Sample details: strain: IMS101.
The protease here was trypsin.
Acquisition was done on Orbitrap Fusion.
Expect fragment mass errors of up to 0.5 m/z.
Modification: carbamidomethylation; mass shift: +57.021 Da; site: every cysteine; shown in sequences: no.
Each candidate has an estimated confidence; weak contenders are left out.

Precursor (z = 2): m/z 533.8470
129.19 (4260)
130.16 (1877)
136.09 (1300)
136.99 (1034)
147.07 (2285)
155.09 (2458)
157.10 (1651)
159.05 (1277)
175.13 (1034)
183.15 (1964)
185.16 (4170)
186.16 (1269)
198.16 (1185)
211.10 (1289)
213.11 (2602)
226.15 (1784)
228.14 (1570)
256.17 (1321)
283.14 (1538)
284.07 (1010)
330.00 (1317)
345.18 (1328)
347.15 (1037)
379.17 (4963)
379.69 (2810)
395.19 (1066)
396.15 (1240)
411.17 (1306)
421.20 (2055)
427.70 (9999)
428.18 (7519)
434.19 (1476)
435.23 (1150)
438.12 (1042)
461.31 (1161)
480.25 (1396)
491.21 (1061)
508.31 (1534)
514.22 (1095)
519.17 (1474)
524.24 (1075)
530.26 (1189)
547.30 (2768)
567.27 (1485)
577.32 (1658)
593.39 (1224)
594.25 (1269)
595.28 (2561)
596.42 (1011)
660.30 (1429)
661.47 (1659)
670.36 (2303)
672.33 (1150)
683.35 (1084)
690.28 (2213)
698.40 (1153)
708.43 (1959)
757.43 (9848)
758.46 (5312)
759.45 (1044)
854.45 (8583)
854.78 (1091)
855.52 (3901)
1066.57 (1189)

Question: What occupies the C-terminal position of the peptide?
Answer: It is lysine (K).

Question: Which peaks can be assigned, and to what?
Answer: 147.07 = y1 +K; 347.15 = y3 +SI; 434.19 = y4 +S; 547.30 = y5 +I; 660.30 = y6 +I; 757.43 = y7 +P; 379.17 = y7^2+; 854.45 = y8 +P; 427.70 = y8^2+; 213.11 = b2 +VL; 129.19 = y1-18; 530.26 = y5-17; 185.16 = a2; 758.46 = y7 M+1

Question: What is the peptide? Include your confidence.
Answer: VLPPIISSIK 0.99

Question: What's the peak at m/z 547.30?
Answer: The signal at m/z 547.30 corresponds to y5, namely the last 5 residues (ISSIK), charge 1+.